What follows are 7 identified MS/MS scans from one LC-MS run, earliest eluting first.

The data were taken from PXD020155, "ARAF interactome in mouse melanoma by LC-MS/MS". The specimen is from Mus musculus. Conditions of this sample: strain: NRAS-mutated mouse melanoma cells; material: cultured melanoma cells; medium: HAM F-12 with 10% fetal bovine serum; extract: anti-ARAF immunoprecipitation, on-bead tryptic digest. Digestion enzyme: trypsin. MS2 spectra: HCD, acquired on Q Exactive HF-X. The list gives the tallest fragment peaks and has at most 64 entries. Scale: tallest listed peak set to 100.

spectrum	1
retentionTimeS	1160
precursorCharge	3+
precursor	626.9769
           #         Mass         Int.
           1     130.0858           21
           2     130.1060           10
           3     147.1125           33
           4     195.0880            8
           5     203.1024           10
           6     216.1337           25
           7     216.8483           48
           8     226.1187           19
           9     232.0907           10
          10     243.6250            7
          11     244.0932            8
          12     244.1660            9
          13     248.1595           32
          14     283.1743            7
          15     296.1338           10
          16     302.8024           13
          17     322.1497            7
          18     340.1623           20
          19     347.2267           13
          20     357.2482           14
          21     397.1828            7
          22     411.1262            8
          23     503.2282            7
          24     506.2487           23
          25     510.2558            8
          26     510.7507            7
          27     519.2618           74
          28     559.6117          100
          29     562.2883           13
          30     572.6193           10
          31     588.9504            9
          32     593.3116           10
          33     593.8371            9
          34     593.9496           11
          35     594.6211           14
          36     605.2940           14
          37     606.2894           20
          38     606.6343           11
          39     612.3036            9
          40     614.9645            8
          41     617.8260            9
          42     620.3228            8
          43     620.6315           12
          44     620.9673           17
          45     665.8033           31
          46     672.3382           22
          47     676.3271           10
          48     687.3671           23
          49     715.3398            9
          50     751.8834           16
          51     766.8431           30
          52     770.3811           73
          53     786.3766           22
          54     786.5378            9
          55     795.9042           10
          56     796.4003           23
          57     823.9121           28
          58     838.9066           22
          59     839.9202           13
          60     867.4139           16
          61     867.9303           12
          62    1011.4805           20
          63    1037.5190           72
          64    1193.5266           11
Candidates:
#1 TTHGSALRTSGSSSSDVTK (prob. 0.90)
Calculated mass: 1877.9079 Da | Backbone bonds with an ion: 8 of 18
Explained peaks:
  130.0858 y1-NH3
  147.1125 y1
  203.1024 b2
  232.0907 int(SGS)
  248.1595 y2
  296.1338 int(THG)
  322.1497 b3-H2O
  340.1623 b3
  347.2267 y3
  397.1828 b4
  559.6117 y17^3
  606.2894 y12^2
  620.9673 prec-H2O^3
  766.8431 b16^2
  770.3811 y16^2
  838.9066 y17^2
  867.4139 y9

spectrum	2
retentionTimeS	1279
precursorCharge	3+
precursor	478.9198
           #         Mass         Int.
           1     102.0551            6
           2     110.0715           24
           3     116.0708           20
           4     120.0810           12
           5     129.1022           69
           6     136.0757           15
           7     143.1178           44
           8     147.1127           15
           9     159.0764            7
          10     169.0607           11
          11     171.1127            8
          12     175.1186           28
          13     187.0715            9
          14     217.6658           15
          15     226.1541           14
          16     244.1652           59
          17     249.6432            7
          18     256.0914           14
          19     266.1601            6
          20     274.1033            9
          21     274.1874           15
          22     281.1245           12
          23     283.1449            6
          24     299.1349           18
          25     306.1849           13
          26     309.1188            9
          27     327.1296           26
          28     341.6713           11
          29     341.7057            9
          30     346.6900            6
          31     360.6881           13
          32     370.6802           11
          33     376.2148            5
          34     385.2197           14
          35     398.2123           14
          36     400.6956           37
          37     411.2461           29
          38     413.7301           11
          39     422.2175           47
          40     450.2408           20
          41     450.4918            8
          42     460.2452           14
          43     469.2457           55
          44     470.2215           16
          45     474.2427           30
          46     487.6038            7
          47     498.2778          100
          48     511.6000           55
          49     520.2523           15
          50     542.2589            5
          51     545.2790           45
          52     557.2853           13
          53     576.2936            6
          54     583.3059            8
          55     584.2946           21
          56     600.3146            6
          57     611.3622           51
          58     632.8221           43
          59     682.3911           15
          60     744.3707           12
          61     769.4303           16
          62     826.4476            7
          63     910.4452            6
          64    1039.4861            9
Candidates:
#1 AVPKEDIHAGGGGAR (prob. 0.99)
Calculated mass: 1433.7375 Da | Backbone bonds with an ion: 9 of 14
Explained peaks:
  102.0551 E immonium
  110.0715 H immonium
  143.1178 a2
  171.1127 b2
  175.1186 y1
  341.6713 y8^2
  398.2123 y9^2
  422.2175 y13^3
  470.2215 int(PKED)
  474.2427 y6
  520.2523 y11^2
  545.2790 y7
  583.3059 int(PKEDI)
  584.2946 y12^2
  632.8221 y13^2
  910.4452 y10
  1039.4861 y11
Further peaks fit a co-eluting peptide: EGSALSHVR/2 at m/z 478.25, with b2 187.0715, b3 274.1033, y2 274.1874, y3 411.2461, y4 498.2778, y5 611.3622, y7 769.4303, y8 826.4476

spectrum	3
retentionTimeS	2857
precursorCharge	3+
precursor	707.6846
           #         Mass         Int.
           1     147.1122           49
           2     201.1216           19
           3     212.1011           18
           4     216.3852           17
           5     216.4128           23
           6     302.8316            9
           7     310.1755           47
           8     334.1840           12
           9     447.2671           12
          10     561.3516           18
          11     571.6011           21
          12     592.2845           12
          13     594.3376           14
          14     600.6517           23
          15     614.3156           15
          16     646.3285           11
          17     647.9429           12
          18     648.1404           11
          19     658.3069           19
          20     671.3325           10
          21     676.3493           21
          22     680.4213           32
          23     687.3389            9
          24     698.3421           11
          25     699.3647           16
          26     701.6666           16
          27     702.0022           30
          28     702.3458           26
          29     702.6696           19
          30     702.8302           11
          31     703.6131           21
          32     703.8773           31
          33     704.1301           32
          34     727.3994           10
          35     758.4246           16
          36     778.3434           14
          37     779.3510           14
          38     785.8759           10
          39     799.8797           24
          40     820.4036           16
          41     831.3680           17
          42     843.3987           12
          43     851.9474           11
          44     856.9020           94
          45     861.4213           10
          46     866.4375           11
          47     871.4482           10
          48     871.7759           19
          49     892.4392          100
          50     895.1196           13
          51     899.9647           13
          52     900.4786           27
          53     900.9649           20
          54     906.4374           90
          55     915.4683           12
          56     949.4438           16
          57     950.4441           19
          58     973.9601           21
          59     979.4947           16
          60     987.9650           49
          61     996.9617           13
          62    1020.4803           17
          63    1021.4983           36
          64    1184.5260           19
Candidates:
#1 [Acetyl]-SLSRSEEMHRLTENVYK (prob. 0.90)
Calculated mass: 2120.0321 Da | Backbone bonds with an ion: 5 of 16
Explained peaks:
  147.1122 y1
  310.1755 y2
  702.0022 prec-NH3^3
  702.3458 b6
  799.8797 b13^2
  856.9020 b14^2
  906.4374 b15^2
  987.9650 b16^2

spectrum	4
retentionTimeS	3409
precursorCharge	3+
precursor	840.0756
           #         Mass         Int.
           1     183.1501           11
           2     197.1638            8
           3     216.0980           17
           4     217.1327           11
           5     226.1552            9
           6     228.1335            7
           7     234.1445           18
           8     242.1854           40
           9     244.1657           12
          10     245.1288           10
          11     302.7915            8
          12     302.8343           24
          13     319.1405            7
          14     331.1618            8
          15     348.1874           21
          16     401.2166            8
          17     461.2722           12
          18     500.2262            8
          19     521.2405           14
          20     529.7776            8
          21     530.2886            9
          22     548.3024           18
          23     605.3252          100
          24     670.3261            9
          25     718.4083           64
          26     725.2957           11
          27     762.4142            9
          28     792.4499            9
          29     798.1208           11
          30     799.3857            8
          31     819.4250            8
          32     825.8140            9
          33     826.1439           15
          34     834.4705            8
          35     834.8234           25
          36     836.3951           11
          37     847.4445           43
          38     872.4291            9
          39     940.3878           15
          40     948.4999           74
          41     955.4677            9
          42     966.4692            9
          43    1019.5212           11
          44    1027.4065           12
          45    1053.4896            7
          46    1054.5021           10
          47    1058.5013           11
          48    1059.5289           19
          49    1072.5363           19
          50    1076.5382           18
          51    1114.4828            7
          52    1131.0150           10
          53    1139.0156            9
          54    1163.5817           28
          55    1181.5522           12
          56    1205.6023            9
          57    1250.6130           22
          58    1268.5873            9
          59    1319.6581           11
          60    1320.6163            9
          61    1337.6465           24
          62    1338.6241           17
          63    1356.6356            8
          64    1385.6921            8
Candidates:
#1 LKPFFEGM[Oxidation]SQSSSQTEIGSLNSK (prob. 0.99)
Calculated mass: 2517.2057 Da | Backbone bonds with an ion: 17 of 22
Explained peaks:
  216.0980 int(SQ)
  217.1327 int(PF-CO)
  226.1552 int(KP)
  228.1335 int(LN)
  234.1445 y2
  242.1854 b2
  245.1288 int(PF)
  331.1618 y3-NH3
  348.1874 y3
  401.2166 b7-H2O^2
  461.2722 y4
  521.2405 int(PFFE)
  529.7776 y10-H2O^2
  530.2886 y5-H2O
  548.3024 y5
  605.3252 y6
  718.4083 y7
  725.2957 int(PFFEGM[Oxidation])
  762.4142 b6
  819.4250 b7
  836.3951 b15^2
  847.4445 y8
  948.4999 y9
  966.4692 b8
  1053.4896 b9
  1054.5021 b9 isotope
  1059.5289 y10-NH3
  1076.5382 y10
  1139.0156 y21^2
  1163.5817 y11
  1181.5522 b10
  1250.6130 y12
  1268.5873 b11
  1319.6581 y13-H2O
  1320.6163 y13-NH3
  1337.6465 y13
  1338.6241 b12-NH3

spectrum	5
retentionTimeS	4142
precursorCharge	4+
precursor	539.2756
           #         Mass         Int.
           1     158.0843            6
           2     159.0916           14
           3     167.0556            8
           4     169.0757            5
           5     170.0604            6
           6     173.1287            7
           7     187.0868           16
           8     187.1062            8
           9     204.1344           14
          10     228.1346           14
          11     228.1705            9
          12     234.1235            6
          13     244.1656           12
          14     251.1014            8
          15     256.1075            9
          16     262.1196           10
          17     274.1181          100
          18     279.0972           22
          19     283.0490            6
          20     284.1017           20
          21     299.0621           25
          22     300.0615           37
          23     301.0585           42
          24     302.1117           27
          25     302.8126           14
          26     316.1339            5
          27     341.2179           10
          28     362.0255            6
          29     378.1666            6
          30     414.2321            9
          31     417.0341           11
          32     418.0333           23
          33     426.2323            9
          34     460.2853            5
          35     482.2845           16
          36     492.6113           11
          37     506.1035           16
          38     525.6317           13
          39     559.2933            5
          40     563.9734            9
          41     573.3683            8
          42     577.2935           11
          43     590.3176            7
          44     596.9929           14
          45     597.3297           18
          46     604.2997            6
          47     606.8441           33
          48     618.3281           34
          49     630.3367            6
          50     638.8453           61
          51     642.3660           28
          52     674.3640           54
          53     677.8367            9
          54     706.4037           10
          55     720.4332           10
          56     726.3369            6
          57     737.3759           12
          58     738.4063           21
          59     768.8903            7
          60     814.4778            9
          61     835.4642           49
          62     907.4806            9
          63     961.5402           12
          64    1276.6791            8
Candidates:
#1 DWYDVKAPAM[Oxidation]FNIRNIGK (prob. 0.99)
Calculated mass: 2153.0728 Da | Backbone bonds with an ion: 9 of 17
Explained peaks:
  159.0916 W immonium
  187.1062 y2-NH3
  204.1344 y2
  228.1346 int(NI)
  228.1705 int(VK)
  234.1235 int(FN-CO)
  251.1014 int(YD-CO)
  262.1196 int(FN)
  274.1181 a2
  279.0972 int(YD)
  284.1017 b2-H2O
  302.1117 b2
  316.1339 int(PAM[Oxidation])
  378.1666 int(YDV)
  414.2321 y4-NH3
  426.2323 y11^3
  492.6113 y13^3
  525.6317 y14^3
  563.9734 y15^3
  590.3176 y10^2
  606.8441 y11-CH4SO^2
  618.3281 y16^3
  630.3367 y11-NH3^2
  638.8453 y11^2
  642.3660 y12-CH4SO^2
  674.3640 y12^2
  738.4063 y13^2
  814.4778 y7
  1276.6791 y11

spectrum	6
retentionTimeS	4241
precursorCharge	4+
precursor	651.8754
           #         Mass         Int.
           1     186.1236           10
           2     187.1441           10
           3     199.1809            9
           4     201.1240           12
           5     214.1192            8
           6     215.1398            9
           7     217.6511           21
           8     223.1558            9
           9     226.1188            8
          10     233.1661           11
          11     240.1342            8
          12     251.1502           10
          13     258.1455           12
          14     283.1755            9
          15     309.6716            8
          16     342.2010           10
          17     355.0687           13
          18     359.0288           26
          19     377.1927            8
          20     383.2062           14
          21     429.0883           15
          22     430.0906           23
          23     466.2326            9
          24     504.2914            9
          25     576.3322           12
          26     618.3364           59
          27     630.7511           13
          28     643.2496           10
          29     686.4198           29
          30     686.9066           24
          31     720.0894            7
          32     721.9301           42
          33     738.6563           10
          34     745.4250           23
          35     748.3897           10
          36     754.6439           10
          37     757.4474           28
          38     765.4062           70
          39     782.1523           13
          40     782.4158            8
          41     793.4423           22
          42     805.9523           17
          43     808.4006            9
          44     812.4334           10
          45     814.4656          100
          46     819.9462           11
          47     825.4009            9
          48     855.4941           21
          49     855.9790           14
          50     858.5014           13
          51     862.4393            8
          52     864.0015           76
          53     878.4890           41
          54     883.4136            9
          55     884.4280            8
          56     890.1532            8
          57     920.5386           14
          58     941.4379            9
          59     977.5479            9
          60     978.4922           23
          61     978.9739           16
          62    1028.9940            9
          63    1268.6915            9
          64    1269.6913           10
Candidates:
#1 HLGPVNFLVNAAGINRDSLLVRTK (prob. 0.90)
Calculated mass: 2603.4660 Da | Backbone bonds with an ion: 8 of 23
Explained peaks:
  186.1236 int(VN-CO)
  201.1240 int(SL)
  214.1192 int(VN)
  223.1558 a2
  251.1502 b2
  309.6716 b6^2
  383.2062 b7^2
  504.2914 b5
  576.3322 y16^3
  618.3364 b6
  721.9301 y13^2
  757.4474 y14^2
  765.4062 b7
  805.9523 y15-NH3^2
  814.4656 y15^2
  855.4941 y16-NH3^2
  864.0015 y16^2
  878.4890 b8
  920.5386 y17^2
  977.5479 b9

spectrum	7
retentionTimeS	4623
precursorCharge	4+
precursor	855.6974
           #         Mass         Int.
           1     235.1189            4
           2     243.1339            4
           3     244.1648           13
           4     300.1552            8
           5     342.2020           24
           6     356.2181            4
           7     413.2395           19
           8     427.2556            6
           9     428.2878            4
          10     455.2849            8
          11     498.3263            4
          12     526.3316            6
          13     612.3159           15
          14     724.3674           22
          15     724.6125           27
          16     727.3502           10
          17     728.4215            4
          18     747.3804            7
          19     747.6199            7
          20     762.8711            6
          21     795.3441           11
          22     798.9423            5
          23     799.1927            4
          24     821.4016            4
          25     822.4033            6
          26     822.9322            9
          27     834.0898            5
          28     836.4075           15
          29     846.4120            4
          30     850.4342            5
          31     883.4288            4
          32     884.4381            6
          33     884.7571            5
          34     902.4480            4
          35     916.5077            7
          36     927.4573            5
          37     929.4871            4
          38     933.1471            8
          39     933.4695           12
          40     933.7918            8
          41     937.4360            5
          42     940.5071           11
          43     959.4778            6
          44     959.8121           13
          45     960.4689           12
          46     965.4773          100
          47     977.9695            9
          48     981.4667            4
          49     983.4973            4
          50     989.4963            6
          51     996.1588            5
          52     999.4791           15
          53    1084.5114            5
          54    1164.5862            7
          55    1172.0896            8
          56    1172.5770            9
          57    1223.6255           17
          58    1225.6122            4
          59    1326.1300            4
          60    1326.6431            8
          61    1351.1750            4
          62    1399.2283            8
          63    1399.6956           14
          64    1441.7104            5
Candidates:
#1 VEILAPPNGSVPGDRITFDAFPGEPDKELNPK (prob. 0.90)
Calculated mass: 3418.7409 Da | Backbone bonds with an ion: 10 of 31
Explained peaks:
  244.1648 y2
  342.2020 b3
  356.2181 int(EIL)
  427.2556 int(EILA)
  455.2849 b4
  612.3159 y11^2
  728.4215 y6
  940.5071 y8
  959.4778 y17^2
  965.4773 y27^3
  1172.0896 y21^2
  1223.6255 y11
  1441.7104 y13